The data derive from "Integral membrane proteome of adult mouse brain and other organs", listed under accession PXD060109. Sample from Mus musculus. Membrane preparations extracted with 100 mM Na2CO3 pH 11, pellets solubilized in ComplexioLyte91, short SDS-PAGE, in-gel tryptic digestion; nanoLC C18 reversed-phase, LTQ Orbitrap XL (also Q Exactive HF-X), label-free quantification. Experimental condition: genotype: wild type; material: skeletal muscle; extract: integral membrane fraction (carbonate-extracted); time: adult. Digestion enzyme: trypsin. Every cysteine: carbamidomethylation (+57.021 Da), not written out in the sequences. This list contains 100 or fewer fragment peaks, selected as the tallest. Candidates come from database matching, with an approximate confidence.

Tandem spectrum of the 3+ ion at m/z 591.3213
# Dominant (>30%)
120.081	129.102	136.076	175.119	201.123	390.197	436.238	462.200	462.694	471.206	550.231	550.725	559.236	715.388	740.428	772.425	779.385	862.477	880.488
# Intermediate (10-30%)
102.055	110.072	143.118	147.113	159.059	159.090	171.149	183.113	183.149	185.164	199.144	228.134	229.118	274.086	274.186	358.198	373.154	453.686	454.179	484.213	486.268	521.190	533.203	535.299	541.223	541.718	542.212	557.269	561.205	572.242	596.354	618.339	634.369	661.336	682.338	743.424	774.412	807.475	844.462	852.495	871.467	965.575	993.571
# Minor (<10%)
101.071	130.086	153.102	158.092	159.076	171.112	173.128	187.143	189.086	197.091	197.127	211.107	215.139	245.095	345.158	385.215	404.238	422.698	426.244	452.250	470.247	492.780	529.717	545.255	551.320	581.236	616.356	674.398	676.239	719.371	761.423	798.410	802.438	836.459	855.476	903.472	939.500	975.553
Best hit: EVPRPLSTLPM[Oxidation]FNVR - 99%
Mods: oxidation on M11 | Matched intensity: 41% | Bond coverage: 7 of 14 | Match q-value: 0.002
Assignments: y1 = 175.119; y2 = 274.186; y4 = 535.299; y5 = 682.338; y6 = 779.385; y6 2+ = 390.197; y13 2+ = 772.425; b2 = 229.118; b8 = 880.488; b9 = 993.571; y1-NH3 = 158.092; y5-CH4SO = 618.339; y6-CH4SO 2+ = 358.198; y12-NH3 2+ = 715.388; y13-CH4SO 2+ = 740.428; b2-H2O = 211.107; b6-H2O = 674.398; b7-H2O = 761.423; b8-H2O = 862.477; b9-H2O = 975.553; a1 = 102.055; a2 = 201.123; a8 = 852.495; a9 = 965.575; immonium F = 120.081